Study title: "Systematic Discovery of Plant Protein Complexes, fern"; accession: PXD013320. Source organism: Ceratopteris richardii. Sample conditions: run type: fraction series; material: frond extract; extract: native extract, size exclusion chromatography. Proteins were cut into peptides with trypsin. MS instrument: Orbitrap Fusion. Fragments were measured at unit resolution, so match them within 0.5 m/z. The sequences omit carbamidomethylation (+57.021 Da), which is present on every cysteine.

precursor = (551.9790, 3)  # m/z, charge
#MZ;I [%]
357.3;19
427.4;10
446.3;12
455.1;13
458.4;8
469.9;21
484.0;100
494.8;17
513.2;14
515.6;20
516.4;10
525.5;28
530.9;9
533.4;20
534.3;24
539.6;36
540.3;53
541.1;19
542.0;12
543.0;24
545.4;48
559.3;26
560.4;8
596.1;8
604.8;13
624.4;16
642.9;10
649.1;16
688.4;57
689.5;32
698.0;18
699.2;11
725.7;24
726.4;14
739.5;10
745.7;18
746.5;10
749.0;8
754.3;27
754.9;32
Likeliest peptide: KEVPAVDNLELWLK (near certain)
Explained intensity: 42%; Bonds covered: 9 of 13; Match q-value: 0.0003
Fragment matches:
357.3: b(3)+
427.4: b(8)++
446.3: y(3)+
458.4: y(7)++
484.0: b(9)++
559.3: y(4)+
560.4: y(4)+ M+1
596.1: b(11)-H2O++
604.8: b(11)++
624.4: b(6)+
688.4: y(5)+
689.5: y(5)+ M+1
698.0: b(12)++
739.5: b(7)+
754.9: b(13)++